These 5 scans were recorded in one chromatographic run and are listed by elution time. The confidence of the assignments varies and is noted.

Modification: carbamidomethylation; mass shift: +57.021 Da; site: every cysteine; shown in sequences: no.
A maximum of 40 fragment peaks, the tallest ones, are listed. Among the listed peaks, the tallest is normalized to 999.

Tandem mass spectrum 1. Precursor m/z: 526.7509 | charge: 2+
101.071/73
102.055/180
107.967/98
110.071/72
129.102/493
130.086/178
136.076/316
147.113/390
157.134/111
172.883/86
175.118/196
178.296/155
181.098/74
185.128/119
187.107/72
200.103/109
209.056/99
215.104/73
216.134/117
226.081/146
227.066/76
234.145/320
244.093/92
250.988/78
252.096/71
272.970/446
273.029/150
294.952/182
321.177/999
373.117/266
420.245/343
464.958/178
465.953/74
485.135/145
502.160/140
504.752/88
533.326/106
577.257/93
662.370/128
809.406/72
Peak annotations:
147.113	y_1
234.145	y_2
321.177	y_3
420.245	y_4
533.326	y_5
662.370	y_6
809.406	y_7
244.093	b_2
129.102	y_1-H2O
130.086	y_1-NH3
216.134	y_2-H2O
226.081	b_2-H2O
227.066	b_2-NH3
373.117	b_3-H2O
502.160	b_4-H2O
102.055	a_1
187.107	int. VS
Candidates: {"ENM(ox)ELVSSK": "99%"}
From protein: Replication timing regulatory factor 1 S homeolog (rif1.S, I6N3H5)
Residues: 1252-1260
Order taken from the database: E1-N2

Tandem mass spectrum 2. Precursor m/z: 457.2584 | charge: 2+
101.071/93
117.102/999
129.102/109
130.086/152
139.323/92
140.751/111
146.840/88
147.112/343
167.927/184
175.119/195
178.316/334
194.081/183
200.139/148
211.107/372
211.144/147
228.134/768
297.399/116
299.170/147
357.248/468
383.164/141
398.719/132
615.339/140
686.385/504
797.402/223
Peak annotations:
147.112	y_1
357.248	y_3
615.339	y_6
686.385	y_7
228.134	b_2
299.170	b_3
129.102	y_1-H2O
130.086	y_1-NH3
398.719	y_8-H2O++
211.107	b_2-NH3
200.139	a_2
211.144	int. PL
101.071	Imm-Q
Candidates: {"VQASGNPLK": "80%", "none of these": "20%"}

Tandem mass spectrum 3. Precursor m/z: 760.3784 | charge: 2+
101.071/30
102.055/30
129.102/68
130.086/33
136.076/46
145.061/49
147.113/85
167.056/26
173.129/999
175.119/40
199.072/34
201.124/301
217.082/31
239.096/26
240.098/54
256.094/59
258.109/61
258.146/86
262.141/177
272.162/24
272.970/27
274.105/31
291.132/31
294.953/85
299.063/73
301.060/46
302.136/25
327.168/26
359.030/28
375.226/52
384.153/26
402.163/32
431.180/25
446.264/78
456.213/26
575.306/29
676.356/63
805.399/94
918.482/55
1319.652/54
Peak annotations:
147.113	y_1
262.141	y_2
375.226	y_3
446.264	y_4
575.306	y_5
676.356	y_6
805.399	y_7
918.482	y_8
1319.652	y_12
201.124	b_2
258.146	b_3
129.102	y_1-H2O
130.086	y_1-NH3
327.168	b_4-H2O
456.213	b_5-H2O
173.129	a_2
145.061	int. GS
199.072	int. SE-H2O
217.082	int. SE
240.098	int. EQ-H2O
256.094	int. GSE-H2O
258.109	int. EQ
274.105	int. GSE
302.136	int. TEA
402.163	int. GSEQ
431.180	int. ETEA
101.071	Imm-Q
102.055	Imm-E
Candidates: {"SIGSEQIETEAIDK": "99%"}
Order taken from the database: S1-I2, S4-Q6

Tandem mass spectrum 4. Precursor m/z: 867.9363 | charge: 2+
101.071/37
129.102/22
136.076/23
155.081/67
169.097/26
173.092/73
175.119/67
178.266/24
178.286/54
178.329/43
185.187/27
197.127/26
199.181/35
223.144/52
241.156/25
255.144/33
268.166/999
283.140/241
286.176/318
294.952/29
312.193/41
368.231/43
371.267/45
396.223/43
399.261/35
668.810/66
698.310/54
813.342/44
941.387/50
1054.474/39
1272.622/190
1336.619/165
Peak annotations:
175.119	y_1
698.310	y_6
813.342	y_7
941.387	y_8
1054.474	y_9
1336.619	y_12
668.810	y_12++
173.092	b_2
286.176	b_3
399.261	b_4
1272.622	y_12-CH4SO
155.081	b_2-H2O
268.166	b_3-H2O
371.267	a_4
283.140	int. PGQ
396.223	int. LPGQ
101.071	Imm-Q
Candidates: {"ATLLPGQIQDSM(ox)TSTR": "99%"}
From protein: Nuclear mitotic apparatus protein 1 S homeolog isoform X1 (numa1.S, A0A1L8HBI9)
Residues: 2113-2128
Order taken from the database: A1-T2, P5-Q7, S11-T15

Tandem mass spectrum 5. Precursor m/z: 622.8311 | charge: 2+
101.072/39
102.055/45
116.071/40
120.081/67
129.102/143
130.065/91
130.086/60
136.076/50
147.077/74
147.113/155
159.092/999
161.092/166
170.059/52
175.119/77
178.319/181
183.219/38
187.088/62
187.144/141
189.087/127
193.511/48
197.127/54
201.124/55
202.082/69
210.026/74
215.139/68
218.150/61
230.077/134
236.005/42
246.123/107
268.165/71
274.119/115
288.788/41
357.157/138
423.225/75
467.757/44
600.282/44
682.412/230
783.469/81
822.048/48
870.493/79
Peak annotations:
147.113	y_1
682.412	y_6
783.469	y_7
870.493	y_8
189.087	b_2
129.102	y_1-H2O
130.086	y_1-NH3
357.157	b_3-H2O
161.092	a_2
197.127	int. PV
246.123	int. SW-CO
274.119	int. SW
423.225	int. PPVE
102.055	Imm-E
159.092	Imm-W
Candidates: {"TSWSTPPVEIK": "85%", "none of these": "15%"}
Order taken from the database: T1-S2, P6-I10

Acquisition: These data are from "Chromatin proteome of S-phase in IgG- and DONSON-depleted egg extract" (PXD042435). The origin of the sample is Xenopus laevis. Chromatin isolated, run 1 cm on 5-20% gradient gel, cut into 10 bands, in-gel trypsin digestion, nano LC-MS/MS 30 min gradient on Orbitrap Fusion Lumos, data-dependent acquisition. The protease used was trypsin. Tandem mass spectra were obtained on Orbitrap Fusion Lumos.